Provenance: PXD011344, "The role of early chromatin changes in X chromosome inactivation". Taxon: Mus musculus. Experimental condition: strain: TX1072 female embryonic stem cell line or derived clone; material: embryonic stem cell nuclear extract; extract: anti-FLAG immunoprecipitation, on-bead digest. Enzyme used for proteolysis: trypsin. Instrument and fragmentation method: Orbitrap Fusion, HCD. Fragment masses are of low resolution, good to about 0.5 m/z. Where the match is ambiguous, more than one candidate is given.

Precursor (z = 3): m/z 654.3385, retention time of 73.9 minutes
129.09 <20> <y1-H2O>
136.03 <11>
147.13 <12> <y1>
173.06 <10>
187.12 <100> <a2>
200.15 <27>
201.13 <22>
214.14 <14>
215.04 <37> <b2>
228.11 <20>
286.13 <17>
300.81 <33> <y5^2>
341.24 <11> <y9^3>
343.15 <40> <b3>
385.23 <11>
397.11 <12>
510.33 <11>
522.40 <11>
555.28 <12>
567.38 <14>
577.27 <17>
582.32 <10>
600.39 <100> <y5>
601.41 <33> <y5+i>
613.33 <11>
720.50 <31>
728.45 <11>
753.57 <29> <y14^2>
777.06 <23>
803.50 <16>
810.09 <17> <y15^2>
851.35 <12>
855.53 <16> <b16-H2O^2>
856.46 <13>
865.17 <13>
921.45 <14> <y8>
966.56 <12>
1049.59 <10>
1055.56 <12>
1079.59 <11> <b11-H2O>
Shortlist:
- DVQIGDIVTVGEC[+31.9898]RPLSK | 35%